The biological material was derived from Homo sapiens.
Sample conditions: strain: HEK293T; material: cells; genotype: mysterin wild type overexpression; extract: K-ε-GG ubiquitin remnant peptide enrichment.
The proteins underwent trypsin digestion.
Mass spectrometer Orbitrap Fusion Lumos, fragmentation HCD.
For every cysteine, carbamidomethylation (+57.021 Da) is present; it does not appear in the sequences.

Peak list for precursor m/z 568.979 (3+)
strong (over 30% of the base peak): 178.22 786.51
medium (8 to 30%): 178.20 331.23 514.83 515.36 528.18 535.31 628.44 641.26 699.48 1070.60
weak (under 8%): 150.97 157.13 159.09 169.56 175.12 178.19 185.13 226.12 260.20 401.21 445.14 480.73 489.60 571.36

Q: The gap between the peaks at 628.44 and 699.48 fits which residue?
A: Difference 71.04, in line with alanine (A) (residue mass 71.04).

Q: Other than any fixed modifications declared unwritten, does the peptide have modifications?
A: Yes, record oxidation on M4 and a diglycine remnant of ubiquitin on K7.

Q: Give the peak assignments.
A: 260.20 = y2; 331.23 = y3; 401.21 = K[GG]SA internal; 445.14 = b4-H2O; 514.83 = y9 2+; 515.36 = y5; 571.36 = y10 2+; 628.44 = y6; 699.48 = y7; 786.51 = y8

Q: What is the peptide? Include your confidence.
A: EGEM[Oxidation]TLK[GG]SALALAIK (99%)

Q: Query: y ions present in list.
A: y2, y3, y5, y6, y7, y8, y9 and y10.

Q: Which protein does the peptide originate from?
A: Proteasome subunit alpha type-4 (PSMA4, P25789), residues 181 to 195.

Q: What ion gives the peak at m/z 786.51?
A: m/z 786.51 is y8: the last 8 residues (SALALAIK), charge 1+.

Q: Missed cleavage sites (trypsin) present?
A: Missed cleavages: none.